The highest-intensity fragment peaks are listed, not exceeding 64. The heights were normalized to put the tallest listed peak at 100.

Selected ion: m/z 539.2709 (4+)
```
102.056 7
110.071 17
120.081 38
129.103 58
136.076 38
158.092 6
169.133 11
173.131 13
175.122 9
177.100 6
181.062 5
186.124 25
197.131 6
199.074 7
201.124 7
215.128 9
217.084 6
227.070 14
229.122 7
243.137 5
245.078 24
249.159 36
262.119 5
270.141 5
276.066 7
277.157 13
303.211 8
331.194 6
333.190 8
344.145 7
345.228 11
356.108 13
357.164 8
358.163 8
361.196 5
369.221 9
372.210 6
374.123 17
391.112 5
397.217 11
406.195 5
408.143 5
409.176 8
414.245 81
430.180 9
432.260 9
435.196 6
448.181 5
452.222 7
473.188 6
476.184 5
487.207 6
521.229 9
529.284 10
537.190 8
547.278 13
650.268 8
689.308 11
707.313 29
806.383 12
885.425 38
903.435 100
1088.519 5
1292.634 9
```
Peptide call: YIEDEVLGFGKPVC[+57.0215]DSLGR [firm]
Modifications: carbamidomethylation on C14
Chemical formula: C95H148N24O31S
Calculated monoisotopic mass: 2153.0463 Da
Share of listed intensity explained: 70%
Backbone bonds with an ion: 12 of 18
Order not fixed by the main ion series: Y1-I2, V6-L7, G8-K11, L17-G18
Annotation: 102.06 immonium E; 120.08 immonium F; 136.08 immonium Y; 158.09 y1-NH3; 175.12 y1; 186.12 internal-GK; 201.12 internal-SL; 217.08 internal-ED-CO; 243.14 internal-IE; 245.08 internal-ED; 249.16 a2; 262.12 internal-GFG; 276.07 internal-C[+57.0215]D; 277.16 b2; 333.19 internal-FGK; 344.15 internal-DEV; 345.23 y3; 356.11 internal-EDE-H2O; 358.16 internal-IED; 374.12 internal-EDE; 406.20 b3; 414.25 y4-H2O; 432.26 y4; 452.22 y8(2+); 473.19 internal-EDEV; 476.18 internal-C[+57.0215]DSL; 487.21 internal-IEDE; 521.23 b4; 547.28 y5; 650.27 b5; 689.31 y6-H2O; 707.31 y6; 806.38 y7; 885.43 y8-H2O; 903.44 y8; 1292.63 y12

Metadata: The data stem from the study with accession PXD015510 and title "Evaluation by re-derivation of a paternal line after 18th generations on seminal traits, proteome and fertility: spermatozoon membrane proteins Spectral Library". The origin of the sample is Oryctolagus cuniculus cuniculus. The sample: strain: paternal line R; material: spermatozoa. The protease here was trypsin. Acquired on TripleTOF 5600.